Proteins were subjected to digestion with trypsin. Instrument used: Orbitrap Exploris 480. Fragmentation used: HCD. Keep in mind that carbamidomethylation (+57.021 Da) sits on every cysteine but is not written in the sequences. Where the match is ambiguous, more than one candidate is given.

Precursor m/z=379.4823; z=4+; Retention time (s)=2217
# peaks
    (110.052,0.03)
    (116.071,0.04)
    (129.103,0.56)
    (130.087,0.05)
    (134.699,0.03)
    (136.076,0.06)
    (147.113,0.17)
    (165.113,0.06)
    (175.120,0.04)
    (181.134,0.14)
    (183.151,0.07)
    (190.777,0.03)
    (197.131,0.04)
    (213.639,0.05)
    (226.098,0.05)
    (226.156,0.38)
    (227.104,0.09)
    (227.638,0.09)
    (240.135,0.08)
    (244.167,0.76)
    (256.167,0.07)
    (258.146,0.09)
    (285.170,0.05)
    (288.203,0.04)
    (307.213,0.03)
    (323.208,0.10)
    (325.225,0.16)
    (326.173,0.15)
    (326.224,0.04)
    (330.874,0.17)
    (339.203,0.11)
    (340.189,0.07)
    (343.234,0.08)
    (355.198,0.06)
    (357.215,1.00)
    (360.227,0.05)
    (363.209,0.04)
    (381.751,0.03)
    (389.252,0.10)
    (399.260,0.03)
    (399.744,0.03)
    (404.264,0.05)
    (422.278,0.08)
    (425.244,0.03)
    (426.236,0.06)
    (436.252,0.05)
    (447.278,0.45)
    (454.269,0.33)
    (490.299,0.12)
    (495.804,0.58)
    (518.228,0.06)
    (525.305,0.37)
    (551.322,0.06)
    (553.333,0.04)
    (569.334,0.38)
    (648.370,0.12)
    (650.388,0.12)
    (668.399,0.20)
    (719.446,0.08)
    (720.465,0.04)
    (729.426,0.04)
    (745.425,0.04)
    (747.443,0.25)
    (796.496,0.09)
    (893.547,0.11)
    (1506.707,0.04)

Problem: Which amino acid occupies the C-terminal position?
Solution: K = lysine.

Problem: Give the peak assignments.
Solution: y1-H2O (129.103) | y1-NH3 (130.087) | y1 (147.113) | internal VP (197.131) | y2-H2O (226.156) | internal PE (227.104) | b4^2 (227.638) | b2-H2O (240.135) | y2 (244.167) | b2 (258.146) | y5^2 (285.170) | internal PPK (323.208) | y3-H2O (325.225) | internal EVP (326.173) | y9^3 (330.874) | b3-H2O (339.203) | b3-NH3 (340.189) | y3 (343.234) | b3 (357.215) | internal PPKV (422.278) | internal VPEV (425.244) | b4-H2O (436.252) | y8^2 (447.278) | b4 (454.269) | y9^2 (495.804) | b5 (525.305) | y5-H2O (551.322) | y5 (569.334) | internal PPKVPE (648.370) | y6-H2O (650.388) | y6 (668.399) | y7 (796.496) | y8 (893.547)

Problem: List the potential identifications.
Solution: KEVPAPPKVPEVPK
Match confidence: confident
Also possible: none